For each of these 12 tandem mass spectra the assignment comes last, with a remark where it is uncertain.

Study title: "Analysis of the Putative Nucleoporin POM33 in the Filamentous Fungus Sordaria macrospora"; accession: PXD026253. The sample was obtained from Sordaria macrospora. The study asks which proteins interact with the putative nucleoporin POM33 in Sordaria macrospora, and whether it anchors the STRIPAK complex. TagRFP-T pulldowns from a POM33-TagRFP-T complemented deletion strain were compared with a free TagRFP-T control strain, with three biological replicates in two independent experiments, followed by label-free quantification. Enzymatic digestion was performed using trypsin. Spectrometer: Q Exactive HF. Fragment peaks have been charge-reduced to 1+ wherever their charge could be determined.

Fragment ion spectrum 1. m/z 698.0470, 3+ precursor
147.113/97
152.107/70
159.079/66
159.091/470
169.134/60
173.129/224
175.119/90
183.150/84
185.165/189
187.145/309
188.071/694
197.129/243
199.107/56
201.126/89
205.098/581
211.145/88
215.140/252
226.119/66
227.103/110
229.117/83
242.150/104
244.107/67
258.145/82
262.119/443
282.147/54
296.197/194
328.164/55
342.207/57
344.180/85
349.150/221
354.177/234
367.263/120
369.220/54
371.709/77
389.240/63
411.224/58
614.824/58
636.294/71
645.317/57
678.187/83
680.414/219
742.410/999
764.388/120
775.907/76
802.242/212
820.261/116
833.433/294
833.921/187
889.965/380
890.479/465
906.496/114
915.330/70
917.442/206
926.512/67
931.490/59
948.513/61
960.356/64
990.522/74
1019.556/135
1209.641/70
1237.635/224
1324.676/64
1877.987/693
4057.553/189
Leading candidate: LTVLDLLDNFALPQQLEK with a sodium ion in place of a proton (+21.982 Da) (unlocalised) [strong]
Precursor neutral mass: 2091.119 Da
Identified fragments:
- y1+, 147.11
- a2+, 187.15
- b2-H2O+, 197.13
- b2+, 215.14
- y2-H2O+, 258.15
- b3-H2O+, 296.20
- int PQQ, 354.18
- y6++, 371.71
- y3+, 389.24
- y6+, 742.41
- y13++, 775.91
- y14++, 833.43
- y15++, 889.97
- b9+, 1019.56
- b11+, 1237.64
- y11+, 1324.68
- y16+, 1877.99

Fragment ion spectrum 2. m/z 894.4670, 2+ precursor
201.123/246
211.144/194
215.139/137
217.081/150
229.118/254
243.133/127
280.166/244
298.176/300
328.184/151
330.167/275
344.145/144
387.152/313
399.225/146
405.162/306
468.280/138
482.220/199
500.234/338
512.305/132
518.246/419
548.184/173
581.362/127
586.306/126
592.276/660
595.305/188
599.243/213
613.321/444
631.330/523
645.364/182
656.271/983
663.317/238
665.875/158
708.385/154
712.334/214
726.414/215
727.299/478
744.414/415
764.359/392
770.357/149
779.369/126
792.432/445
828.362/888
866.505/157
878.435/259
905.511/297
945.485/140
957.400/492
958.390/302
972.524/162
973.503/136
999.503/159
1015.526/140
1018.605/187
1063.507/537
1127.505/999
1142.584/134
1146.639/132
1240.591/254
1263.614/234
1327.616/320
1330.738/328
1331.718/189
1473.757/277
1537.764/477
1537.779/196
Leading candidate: [+27.9949]-SIDNPSGAIIFGGVDLGK [very weak]; else S[+27.9949]IDNPSGAIIFGGVDLGK [very weak]
Precursor neutral mass: 1786.919 Da
Identified fragments, taking the likeliest candidate:
- a2+, 201.12
- b2+, 229.12
- b3+, 344.15
- y7+, 645.36
- y14++, 665.88
- y8+, 792.43
- y9+, 905.51
- y10+, 1018.61
- y12+, 1146.64
- b13-NH3+, 1240.59
- y14+, 1330.74

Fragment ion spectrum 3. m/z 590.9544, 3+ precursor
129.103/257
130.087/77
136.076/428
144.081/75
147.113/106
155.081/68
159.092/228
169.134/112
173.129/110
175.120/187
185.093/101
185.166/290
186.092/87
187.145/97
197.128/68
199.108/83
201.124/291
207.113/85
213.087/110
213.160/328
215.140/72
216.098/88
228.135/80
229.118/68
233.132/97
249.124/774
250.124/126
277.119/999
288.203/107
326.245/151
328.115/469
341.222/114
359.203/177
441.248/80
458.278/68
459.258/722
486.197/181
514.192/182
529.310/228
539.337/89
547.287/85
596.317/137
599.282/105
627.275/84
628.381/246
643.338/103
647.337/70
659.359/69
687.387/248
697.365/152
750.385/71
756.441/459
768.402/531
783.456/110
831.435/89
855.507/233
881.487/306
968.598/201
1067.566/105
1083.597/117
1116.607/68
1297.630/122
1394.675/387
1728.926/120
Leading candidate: FEVPDDWLATHPGASK with an M+1 precursor [very strong]
Mods: none; Theoretical neutral mass: 1768.8420 Da; Bonds covered: 10 of 15; Precursor neutral mass: 1769.841 Da (M+1 peak)
Identified fragments:
- y1-H2O+, 129.10
- y1-NH3+, 130.09
- y1+, 147.11
- Imm-W, 159.09
- int GAS, 216.10
- a2+, 249.12
- b2+, 277.12
- int PDD, 328.12
- y9++, 441.25
- y5+, 459.26
- int PDDW, 514.19
- y6+, 596.32
- int PDDWL, 627.28
- y7+, 697.37
- y8-H2O+, 750.39
- y8+, 768.40
- y9+, 881.49
- y10+, 1067.57
- y12+, 1297.63
- y13+, 1394.68

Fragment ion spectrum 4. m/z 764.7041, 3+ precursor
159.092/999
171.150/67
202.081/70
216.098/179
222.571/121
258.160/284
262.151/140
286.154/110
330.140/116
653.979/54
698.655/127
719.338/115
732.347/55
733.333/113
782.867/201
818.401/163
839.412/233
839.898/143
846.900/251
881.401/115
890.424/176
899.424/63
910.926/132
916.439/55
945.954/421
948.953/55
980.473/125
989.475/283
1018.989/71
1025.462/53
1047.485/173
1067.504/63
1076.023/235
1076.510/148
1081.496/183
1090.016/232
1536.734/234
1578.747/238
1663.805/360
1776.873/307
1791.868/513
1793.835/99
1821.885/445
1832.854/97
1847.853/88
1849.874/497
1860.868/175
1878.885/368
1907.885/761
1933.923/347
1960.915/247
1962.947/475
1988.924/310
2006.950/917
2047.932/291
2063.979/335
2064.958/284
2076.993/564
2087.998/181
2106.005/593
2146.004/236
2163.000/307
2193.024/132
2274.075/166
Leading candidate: LATDGGLGELC[+57.0215]KSYSPSGFGFK with an M+1 precursor [moderate]
Precursor neutral mass: 2291.090 Da (M+1 peak)
Identified fragments:
- y18++, 945.95
- y9+, 989.48
- y10+, 1076.51
- y15+, 1663.81
- y16+, 1776.87
- b18+, 1793.84
- y19-NH3+, 1988.92

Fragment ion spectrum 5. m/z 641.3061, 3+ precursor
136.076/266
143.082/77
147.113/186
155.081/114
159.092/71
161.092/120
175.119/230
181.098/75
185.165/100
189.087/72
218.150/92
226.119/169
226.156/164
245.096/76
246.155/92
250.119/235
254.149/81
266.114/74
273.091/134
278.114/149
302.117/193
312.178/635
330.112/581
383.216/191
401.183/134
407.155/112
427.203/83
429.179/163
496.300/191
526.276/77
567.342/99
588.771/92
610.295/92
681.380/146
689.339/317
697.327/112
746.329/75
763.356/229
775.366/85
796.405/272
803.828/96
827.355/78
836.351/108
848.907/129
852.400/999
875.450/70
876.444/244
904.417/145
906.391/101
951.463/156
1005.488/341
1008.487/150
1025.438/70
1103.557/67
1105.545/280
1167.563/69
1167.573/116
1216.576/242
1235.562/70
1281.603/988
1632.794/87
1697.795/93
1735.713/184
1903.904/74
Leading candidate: ITYHM[+15.9949]FSEVDNALHAR with an M+2 precursor [strong]
Mods: oxidation on M5; Theoretical neutral mass: 1918.8996 Da; Bonds covered: 8 of 15; Precursor neutral mass: 1920.896 Da (M+2 peak)
Identified fragments:
- Imm-Y, 136.08
- y1+, 175.12
- y2+, 246.16
- y3+, 383.22
- y4+, 496.30
- y5+, 567.34
- y6+, 681.38
- y7+, 796.41
- b8+, 1025.44

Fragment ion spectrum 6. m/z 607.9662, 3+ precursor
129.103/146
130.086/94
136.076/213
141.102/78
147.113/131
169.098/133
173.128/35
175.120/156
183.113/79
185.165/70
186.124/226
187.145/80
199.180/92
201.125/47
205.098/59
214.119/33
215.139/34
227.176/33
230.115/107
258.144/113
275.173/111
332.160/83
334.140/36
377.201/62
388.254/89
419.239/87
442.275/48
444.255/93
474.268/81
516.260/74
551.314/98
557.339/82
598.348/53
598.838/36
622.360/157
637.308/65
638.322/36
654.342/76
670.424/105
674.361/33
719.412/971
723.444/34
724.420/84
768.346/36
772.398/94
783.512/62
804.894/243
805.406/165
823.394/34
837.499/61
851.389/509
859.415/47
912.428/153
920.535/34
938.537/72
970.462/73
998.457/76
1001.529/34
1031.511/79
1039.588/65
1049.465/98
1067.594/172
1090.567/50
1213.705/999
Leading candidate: NVGFELLHH[+57.0215]EDLADR [very weak]; else NVGFELLHHE[+57.0215]DLADR [very weak]; else NVGFELLHHED[+57.0215]LADR [very weak]
Precursor neutral mass: 1820.877 Da
Identified fragments, taking the likeliest candidate:
- y1+, 175.12
- a2+, 186.12
- b2+, 214.12
- y4+, 474.27
- y10++, 638.32
- y13++, 804.89
- y7+, 912.43
- y8+, 1049.47

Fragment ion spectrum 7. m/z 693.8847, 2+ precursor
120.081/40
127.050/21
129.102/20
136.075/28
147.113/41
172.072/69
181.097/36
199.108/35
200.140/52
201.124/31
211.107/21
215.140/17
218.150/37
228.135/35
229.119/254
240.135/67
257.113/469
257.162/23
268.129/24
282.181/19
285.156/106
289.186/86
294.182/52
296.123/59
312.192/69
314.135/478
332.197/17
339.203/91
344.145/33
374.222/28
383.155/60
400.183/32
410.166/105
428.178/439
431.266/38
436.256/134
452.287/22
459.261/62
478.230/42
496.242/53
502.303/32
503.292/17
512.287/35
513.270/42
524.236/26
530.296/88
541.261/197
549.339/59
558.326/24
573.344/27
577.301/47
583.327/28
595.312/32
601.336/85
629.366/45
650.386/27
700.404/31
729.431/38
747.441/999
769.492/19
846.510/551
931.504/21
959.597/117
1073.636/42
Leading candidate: [+27.9949]-DIGNIVPTLFAAK [strong]
Mods: formylation on the N-terminus; Theoretical neutral mass: 1385.7555 Da; Precursor mass error: -0.4 ppm; Bonds covered: 11 of 12; Precursor neutral mass: 1385.755 Da
Identified fragments:
- Imm-F, 120.08
- y1-H2O+, 129.10
- y1+, 147.11
- int GN, 172.07
- int PT-H2O, 181.10
- int PT, 199.11
- y2-H2O+, 200.14
- y2-NH3+, 201.12
- int TL, 215.14
- y2+, 218.15
- int NI, 228.14
- a2+, 229.12
- b2+, 257.11
- int IGN, 285.16
- y3+, 289.19
- int PTL-H2O, 294.18
- b3-H2O+, 296.12
- int PTL, 312.19
- b3+, 314.14
- int LFA, 332.20
- y7++, 374.22
- a4+, 400.18
- b4-H2O+, 410.17
- b4+, 428.18
- y4+, 436.26
- int PTLF, 459.26
- a5+, 513.27
- b5-NH3+, 524.24
- int PTLFA, 530.30
- b5+, 541.26
- y5+, 549.34
- int PTLFAA, 601.34
- y6+, 650.39
- y7-H2O+, 729.43
- y7+, 747.44
- y8+, 846.51
- y9+, 959.60
- y10+, 1073.64

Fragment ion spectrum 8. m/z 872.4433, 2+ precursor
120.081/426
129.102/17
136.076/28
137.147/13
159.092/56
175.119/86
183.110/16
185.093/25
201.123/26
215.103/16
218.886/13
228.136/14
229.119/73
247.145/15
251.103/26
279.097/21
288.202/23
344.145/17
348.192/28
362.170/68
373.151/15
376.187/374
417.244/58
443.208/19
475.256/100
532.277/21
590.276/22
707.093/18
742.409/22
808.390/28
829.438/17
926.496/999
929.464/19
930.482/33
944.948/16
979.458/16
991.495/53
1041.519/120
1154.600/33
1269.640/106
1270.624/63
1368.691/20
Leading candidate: [+27.9949]-SLFVDLDPSPIDEIR [strong]
Mods: formylation on the N-terminus; Theoretical neutral mass: 1742.8727 Da; Precursor mass error: -0.4 ppm; Bonds covered: 12 of 14; Precursor neutral mass: 1742.872 Da
Identified fragments:
- Imm-F, 120.08
- y1+, 175.12
- int PS, 185.09
- a2+, 201.12
- int VD, 215.10
- b2+, 229.12
- int FV, 247.15
- y2+, 288.20
- int DLD, 344.15
- a3+, 348.19
- int FVD, 362.17
- b3+, 376.19
- y3+, 417.24
- b4+, 475.26
- y4+, 532.28
- b5+, 590.28
- y6+, 742.41
- y7+, 829.44
- y8+, 926.50
- y9+, 1041.52
- y10+, 1154.60
- y11+, 1269.64
- y12+, 1368.69

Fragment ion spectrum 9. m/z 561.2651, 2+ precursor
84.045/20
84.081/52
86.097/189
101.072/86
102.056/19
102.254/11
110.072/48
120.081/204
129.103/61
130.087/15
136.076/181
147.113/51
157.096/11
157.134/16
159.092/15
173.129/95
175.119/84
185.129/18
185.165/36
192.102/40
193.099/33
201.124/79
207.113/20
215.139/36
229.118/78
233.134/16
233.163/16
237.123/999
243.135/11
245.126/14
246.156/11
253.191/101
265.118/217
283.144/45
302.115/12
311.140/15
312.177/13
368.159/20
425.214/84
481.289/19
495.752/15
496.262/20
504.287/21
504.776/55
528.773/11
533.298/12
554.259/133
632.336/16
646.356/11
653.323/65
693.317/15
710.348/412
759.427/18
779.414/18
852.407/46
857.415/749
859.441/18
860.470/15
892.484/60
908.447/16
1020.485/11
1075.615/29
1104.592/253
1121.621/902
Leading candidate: TYFGVEYSR [very strong]
Mods: none; Theoretical neutral mass: 1120.5189 Da; Precursor mass error: -2.9 ppm; Bonds covered: 7 of 8; Precursor neutral mass: 1120.516 Da
Identified fragments:
- Imm-E-H2O, 84.05
- Imm-E, 102.06
- Imm-F, 120.08
- int GV-CO, 129.10
- Imm-Y, 136.08
- int GV, 157.10
- y1+, 175.12
- int VE-CO, 201.12
- int VE, 229.12
- a2+, 237.12
- y2-NH3+, 245.13
- b2+, 265.12
- int YF-CO, 283.14
- int YF, 311.14
- int YFG, 368.16
- y3+, 425.21
- y4+, 554.26
- y5+, 653.32
- y6-NH3+, 693.32
- y6+, 710.35
- y7+, 857.42
- y8+, 1020.49

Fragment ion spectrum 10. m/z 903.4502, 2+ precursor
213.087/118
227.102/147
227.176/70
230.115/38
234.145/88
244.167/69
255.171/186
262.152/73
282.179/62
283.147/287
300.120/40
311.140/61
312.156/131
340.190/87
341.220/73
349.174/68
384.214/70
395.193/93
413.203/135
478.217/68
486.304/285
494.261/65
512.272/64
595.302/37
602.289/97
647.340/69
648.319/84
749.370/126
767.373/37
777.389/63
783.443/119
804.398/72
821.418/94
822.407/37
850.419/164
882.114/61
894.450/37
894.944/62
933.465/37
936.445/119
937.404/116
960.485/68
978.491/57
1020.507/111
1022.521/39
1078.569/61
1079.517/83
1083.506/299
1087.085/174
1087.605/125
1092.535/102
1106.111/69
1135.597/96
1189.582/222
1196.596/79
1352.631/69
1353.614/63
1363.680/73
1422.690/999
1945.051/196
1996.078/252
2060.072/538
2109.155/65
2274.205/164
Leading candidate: [+27.9949]-LIEPELFDGYDPNKK [strong]
Mods: formylation on the N-terminus; Theoretical neutral mass: 1804.8883 Da; Precursor mass error: -1.4 ppm; Bonds covered: 7 of 14; Precursor neutral mass: 1804.886 Da
Identified fragments:
- a2+, 227.18
- b2+, 255.17
- int IEP, 340.19
- b3+, 384.21
- y4+, 486.30
- y13-H2O++, 767.37
- y7-NH3+, 804.40
- y7+, 821.42
- precursor-H2O++, 894.45
- precursor-NH3++, 894.94
- y8+, 936.45
- y9+, 1083.51
- y10+, 1196.60
- y12+, 1422.69

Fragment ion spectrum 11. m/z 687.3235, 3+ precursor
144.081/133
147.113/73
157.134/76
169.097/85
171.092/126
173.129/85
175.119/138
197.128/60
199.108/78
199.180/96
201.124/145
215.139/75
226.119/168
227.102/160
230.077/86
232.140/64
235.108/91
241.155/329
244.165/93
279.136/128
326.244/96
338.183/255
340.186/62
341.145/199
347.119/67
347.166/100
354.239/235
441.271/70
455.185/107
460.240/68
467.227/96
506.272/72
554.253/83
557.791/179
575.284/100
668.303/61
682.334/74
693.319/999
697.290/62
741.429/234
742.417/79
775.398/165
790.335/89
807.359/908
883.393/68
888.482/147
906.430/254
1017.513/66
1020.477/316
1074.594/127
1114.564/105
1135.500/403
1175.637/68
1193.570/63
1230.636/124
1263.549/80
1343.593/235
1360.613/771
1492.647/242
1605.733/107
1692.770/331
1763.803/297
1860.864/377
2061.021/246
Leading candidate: [+27.9949]-VLISGSDPQDNVNPEEYR [strong]
Mods: formylation on the N-terminus; Theoretical neutral mass: 2058.9494 Da; Precursor mass error: -0.4 ppm; Bonds covered: 13 of 17; Precursor neutral mass: 2058.949 Da
Identified fragments:
- int IS-CO, 173.13
- y1+, 175.12
- int PE-CO, 199.11
- int IS, 201.12
- int PQ, 226.12
- int PE, 227.10
- int DN, 230.08
- b2+, 241.16
- a3+, 326.24
- y2+, 338.18
- int DPQ, 341.15
- int SGSD, 347.12
- y5++, 347.17
- b3+, 354.24
- b4+, 441.27
- int PQDN, 455.19
- y3+, 467.23
- int PQDNV, 554.25
- int PQDNVN, 668.30
- b7-H2O+, 682.33
- y5+, 693.32
- y6-NH3+, 790.34
- y6+, 807.36
- y7+, 906.43
- y8+, 1020.48
- y9+, 1135.50
- y10+, 1263.55
- y11-NH3+, 1343.59
- y11+, 1360.61

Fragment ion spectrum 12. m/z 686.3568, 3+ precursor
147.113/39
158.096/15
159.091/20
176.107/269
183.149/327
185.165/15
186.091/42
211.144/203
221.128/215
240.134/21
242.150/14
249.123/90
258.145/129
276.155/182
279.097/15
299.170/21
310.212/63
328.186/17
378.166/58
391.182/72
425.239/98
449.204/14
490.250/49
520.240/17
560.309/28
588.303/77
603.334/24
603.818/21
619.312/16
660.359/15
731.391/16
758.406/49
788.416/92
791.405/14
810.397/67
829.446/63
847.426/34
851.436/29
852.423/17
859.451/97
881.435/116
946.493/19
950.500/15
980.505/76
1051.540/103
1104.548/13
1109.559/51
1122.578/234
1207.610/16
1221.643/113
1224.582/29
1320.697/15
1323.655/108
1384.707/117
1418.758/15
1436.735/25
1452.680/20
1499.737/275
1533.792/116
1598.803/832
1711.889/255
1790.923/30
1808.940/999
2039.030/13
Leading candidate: unassigned
Precursor neutral mass: 2056.049 Da